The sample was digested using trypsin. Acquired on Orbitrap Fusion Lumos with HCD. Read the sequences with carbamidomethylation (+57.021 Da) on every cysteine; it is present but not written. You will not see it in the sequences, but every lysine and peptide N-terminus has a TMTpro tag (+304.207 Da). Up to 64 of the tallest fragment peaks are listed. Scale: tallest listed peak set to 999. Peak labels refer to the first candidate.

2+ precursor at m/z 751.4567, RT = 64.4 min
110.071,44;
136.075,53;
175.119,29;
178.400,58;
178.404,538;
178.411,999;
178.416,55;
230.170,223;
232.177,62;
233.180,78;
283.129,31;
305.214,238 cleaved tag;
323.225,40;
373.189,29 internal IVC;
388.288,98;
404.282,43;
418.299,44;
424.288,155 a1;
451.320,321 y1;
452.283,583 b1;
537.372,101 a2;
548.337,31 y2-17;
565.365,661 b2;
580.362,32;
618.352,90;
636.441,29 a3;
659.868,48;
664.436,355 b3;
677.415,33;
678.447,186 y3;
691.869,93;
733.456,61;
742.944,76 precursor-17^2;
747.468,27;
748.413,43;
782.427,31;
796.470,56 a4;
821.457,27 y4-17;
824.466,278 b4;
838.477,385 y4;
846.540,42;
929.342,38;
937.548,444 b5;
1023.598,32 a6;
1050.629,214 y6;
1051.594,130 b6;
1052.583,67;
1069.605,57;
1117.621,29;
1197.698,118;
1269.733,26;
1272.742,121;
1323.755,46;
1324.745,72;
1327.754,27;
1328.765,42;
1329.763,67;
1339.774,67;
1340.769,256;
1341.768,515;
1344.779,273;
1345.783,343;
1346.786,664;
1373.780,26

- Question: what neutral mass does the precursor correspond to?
  Computed: 1500.899 Da. Method: (m/z − 1.00728) × 2.

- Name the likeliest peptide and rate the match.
  * FIVCLNK | 99%